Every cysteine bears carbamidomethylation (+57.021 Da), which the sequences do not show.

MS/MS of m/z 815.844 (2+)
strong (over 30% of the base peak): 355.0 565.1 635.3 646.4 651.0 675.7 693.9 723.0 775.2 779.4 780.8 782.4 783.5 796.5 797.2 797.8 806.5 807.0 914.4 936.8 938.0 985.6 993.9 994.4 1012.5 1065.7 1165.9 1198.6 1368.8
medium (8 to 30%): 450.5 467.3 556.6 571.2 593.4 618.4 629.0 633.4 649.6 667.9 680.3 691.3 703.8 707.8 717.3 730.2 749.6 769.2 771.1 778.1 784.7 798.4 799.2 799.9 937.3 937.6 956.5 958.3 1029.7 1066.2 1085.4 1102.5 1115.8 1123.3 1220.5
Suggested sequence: DM(ox)GLNVAMM(ox)ADSTSR
Est. probability: 90%
Lower-ranked matches: DM(ox)GLNVAM(ox)MADSTSR (5%)
Monoisotopic mass: 1629.6797 Da
Share of listed intensity explained: 26%
Bonds covered: 7 of 14
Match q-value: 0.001
Taxon: Prymnesium parvum
Order taken from the database: D1-M2, G3-L4, N5-V6, M9-A10, S12-R15
Fragment matches for the leading candidate: y4 at 450.5; y5 at 565.1; a6 or y6-H2O at 618.4; b6 at 646.4; b7 at 717.3; y7 at 783.5; y7 isotope at 784.7; p-H2O++ at 807.0; y8 at 914.4; y9 at 985.6; y11 at 1198.6; y13 at 1368.8

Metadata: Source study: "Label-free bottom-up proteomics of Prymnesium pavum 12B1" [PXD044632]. organism=Prymnesium parvum. Sample details: strain: 12B1; material: lyophilized cell pellet; extract: tryptic peptides (urea/SDS lysate). Enzyme used for proteolysis: trypsin. Tandem mass spectra were obtained on Orbitrap Fusion by means of CID fragmentation. MS2 resolution: low (0.5 m/z tolerance).